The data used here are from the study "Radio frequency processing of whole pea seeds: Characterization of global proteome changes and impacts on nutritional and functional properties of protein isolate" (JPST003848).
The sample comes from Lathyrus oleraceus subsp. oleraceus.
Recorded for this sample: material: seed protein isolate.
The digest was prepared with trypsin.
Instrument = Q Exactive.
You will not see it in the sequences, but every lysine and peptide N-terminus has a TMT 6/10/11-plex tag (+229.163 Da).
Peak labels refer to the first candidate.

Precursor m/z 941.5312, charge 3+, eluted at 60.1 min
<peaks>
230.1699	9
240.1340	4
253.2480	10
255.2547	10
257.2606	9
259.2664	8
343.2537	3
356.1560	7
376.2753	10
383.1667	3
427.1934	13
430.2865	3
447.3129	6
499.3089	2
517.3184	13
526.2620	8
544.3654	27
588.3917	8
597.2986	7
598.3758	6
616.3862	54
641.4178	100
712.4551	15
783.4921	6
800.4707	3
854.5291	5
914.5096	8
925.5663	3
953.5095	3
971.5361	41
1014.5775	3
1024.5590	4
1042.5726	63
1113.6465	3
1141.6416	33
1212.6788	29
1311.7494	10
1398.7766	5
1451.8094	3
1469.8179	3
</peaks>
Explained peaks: 376.2753 = y1 | 447.3129 = y2 | 544.3654 = y3 | 641.4178 = y4 | 712.4551 = y5 | 783.4921 = y6 | 854.5291 = y7 | 925.5663 = y8 | 343.2537 = b1 | 430.2865 = b2 | 517.3184 = b3 | 616.3862 = b4 | 800.4707 = b6 | 914.5096 = b8 | 971.5361 = b9 | 1042.5726 = b10 | 1141.6416 = b11 | 1212.6788 = b12 | 1311.7494 = b13 | 1398.7766 = b14 | 1469.8179 = b15 | 499.3089 = b3-H2O | 598.3758 = b4-H2O | 1024.5590 = b10-H2O | 1451.8094 = b15-H2O | 588.3917 = a4 | 1014.5775 = a10 | 1113.6465 = a11 | 240.1340 = int AAP | 356.1560 = int PSGGG | 427.1934 = int PSGGGA | 230.1699 = whole tag
Candidate sequences: {"LSSVPSGGGAVAVSAVSGGGAAAAAPPAK": "almost certain, 99%"}
PTMs: only the fixed ones | Intensity explained: 90% | Backbone bonds with an ion: 21 of 28 | Organism: Pisum sativum